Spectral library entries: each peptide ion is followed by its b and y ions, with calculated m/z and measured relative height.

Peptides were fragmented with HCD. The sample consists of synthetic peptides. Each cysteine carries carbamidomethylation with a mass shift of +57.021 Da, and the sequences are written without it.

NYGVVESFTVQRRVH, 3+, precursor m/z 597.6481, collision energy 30
278.114 150 (b2);
335.135 100 (b3);
434.203 20 (b4);
565.315 70 (y9++);
629.836 140 (y10++);
679.370 440 (y11++);
728.905 130 (y12++);
757.415 999 (y13++);
838.947 40 (y14++)

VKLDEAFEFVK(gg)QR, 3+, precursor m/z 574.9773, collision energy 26
175.119 70 (y1);
228.171 150 (b2);
273.161 40 (y3++);
303.178 240 (y2);
322.696 200 (y4++);
396.230 330 (y5++);
460.751 90 (y6++);
466.740 140 (b8++);
540.274 80 (b9++);
545.315 999 (y3);
634.325 60 (y9++);
644.384 539 (y4);
656.361 250 (b6);
691.839 130 (y10++);
710.877 90 (b11++);
748.381 490 (y11++);
791.452 470 (y5);
803.430 310 (b7);
812.428 110 (y12++);
920.495 270 (y6);
932.472 569 (b8);
1067.563 60 (y7);
1079.541 320 (b9);
1178.609 80 (b10)

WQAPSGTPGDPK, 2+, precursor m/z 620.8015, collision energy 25
244.166 500 (y2);
315.145 929 (b2);
386.182 639 (b3);
428.214 60 (y9++);
463.733 100 (y10++);
513.267 170 (y5);
527.762 20 (y11++);
614.314 20 (y6);
671.336 40 (y7);
728.336 50 (b7);
758.368 40 (y8);
855.421 999 (y9);
926.458 979 (y10);
997.437 140 (b10);
1054.516 30 (y11)

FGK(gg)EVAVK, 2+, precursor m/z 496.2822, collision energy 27
147.113 999 (y1);
205.097 210 (b2);
246.181 310 (y2);
317.218 400 (y3);
394.237 440 (y6++);
416.287 190 (y4);
422.748 440 (y7++);
447.235 310 (b3);
545.329 529 (y5);
576.278 120 (b4);
675.346 270 (b5);
746.383 460 (b6);
787.467 430 (y6);
844.489 869 (y7);
845.452 719 (b7)

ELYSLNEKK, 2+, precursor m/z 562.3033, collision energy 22
147.113 130 (y1);
243.134 470 (b2);
275.208 310 (y2);
404.250 50 (y3);
406.197 90 (b3);
441.240 470 (y7++);
493.229 20 (b4);
497.782 240 (y8++);
518.293 160 (y4);
631.377 160 (y5);
718.409 619 (y6);
720.356 20 (b6);
849.399 140 (b7);
881.473 999 (y7);
977.494 50 (b8)

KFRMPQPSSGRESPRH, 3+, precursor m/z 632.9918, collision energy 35
156.077 999 (y1);
394.715 55 (b6++);
409.231 44 (y3);
432.272 77 (b3);
443.242 55 (b7++);
486.758 55 (b8++);
496.263 66 (y4);
530.274 22 (b9++);
555.276 55 (y10++);
563.312 33 (b4);
625.305 44 (y5);
636.835 44 (b11++);
667.832 187 (y12++);
701.356 66 (b12++);
733.352 198 (y13++);
744.872 33 (b13++);
788.424 110 (b6);
871.449 77 (b15++);
885.476 55 (b7);
1109.545 99 (y10)

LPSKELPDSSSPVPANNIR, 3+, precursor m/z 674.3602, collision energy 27
175.119 10 (y1);
211.144 20 (b2);
342.693 500 (y6++);
440.754 150 (y8++);
484.258 80 (b9++);
516.289 30 (y4);
527.774 40 (b10++);
555.314 40 (b5);
571.290 90 (b11++);
587.326 40 (y5);
619.817 50 (b12++);
668.398 80 (b6);
669.351 70 (b13++);
677.341 20 (y13++);
684.379 999 (y6);
783.447 50 (y7);
880.500 340 (y8);
967.532 50 (y9);
1054.564 40 (y10);
1141.596 110 (y11);
1337.695 40 (b13)

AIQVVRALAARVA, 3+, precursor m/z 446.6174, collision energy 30
185.128 60 (b2);
189.123 10 (y2);
313.187 20 (b3);
345.224 20 (y3);
414.264 20 (y8++);
416.262 20 (y4);
463.798 100 (y9++);
487.299 70 (y5);
513.333 280 (y10++);
577.362 999 (y11++);
600.383 20 (y6);
633.904 30 (y12++);
671.420 20 (y7)

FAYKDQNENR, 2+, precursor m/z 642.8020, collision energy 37
175.119 80 (y1);
219.113 190 (b2);
289.162 190 (y2);
452.218 210 (y7++);
532.247 120 (y4);
533.749 220 (y8++);
569.268 130 (y9++);
625.298 60 (b5);
660.306 430 (y5);
775.333 999 (y6);
903.428 480 (y7);
1066.491 370 (y8);
1137.528 70 (y9)

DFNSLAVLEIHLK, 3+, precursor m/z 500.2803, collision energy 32
147.113 130 (y1);
255.674 10 (y4++);
260.197 140 (y2);
263.103 230 (b2);
320.195 20 (y5++);
376.737 170 (y6++);
377.146 60 (b3);
397.256 310 (y3);
426.271 70 (y7++);
461.790 90 (y8++);
464.178 70 (b4);
510.340 340 (y4);
518.332 40 (y9++);
561.848 40 (y10++);
618.869 60 (y11++);
620.322 10 (b11++);
639.382 569 (y5);
648.299 60 (b6);
752.466 999 (y6);
851.535 509 (y7);
922.572 629 (y8);
1035.656 110 (y9)

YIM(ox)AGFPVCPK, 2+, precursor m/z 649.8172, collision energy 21
244.166 160 (y2);
277.155 290 (b2);
404.196 100 (y3);
424.190 460 (b3);
495.227 190 (b4);
511.744 999 (y9++);
552.249 110 (b5);
568.286 170 (y10++);
600.317 579 (y5);
699.317 230 (b6);
747.386 180 (y6);
804.407 480 (y7);
875.444 519 (y8);
895.438 30 (b8);
1022.480 519 (y9);
1055.469 70 (b9)

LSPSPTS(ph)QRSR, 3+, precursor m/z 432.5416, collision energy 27
175.119 200 (y1);
201.123 490 (b2);
273.659 160 (y4++);
385.208 160 (b4);
456.208 629 (y7++);
548.251 999 (y9++);
591.767 120 (y10++);
911.409 40 (y7)